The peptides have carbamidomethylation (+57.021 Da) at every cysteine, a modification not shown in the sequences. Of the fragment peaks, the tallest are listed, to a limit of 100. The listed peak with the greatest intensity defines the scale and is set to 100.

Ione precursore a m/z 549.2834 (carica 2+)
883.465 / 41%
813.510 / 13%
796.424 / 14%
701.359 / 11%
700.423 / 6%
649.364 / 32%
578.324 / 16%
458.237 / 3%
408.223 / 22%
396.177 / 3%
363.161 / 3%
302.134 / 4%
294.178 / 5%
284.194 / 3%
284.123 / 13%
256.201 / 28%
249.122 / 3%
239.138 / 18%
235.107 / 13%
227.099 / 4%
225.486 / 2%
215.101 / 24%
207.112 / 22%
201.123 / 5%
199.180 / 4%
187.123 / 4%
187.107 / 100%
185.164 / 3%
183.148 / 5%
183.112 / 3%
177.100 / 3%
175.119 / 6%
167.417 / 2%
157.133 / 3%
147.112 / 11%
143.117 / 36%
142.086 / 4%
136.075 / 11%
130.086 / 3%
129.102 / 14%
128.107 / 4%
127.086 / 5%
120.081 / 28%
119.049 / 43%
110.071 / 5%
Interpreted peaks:
147.112,y1 +K
294.178,y2 +F
408.223,y3 +N
578.324,y5 +GI
649.364,y6 +A
796.424,y7 +F
883.465,y8 +S
215.101,b2 +DV
302.134,b3 +S
129.102,y1-H2O
130.086,y1-NH3
284.123,b3-H2O
187.107,a2
207.112,int SF-CO
235.107,int SF
120.081,imm(F)
Candidate: DVSFAGINFK (prob. 0.99)
Elemental formula: C51H76N12O15 | Error: -2.8 ppm | Share of listed intensity explained: 60% | Cleavages seen: 7 of 9 | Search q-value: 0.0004 | Neutral mass: 1096.552 Da | Stretches of unproven order: D1-V2, G6-I7

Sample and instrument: Species in the dataset: Dictyostelium discoideum and Salmonella enterica subsp. enterica serovar Typhimurium str. 14028S. Sample details: fraction: gel slice 3. Proteins were cut into peptides with trypsin. MS/MS on Q Exactive, fragmentation by HCD.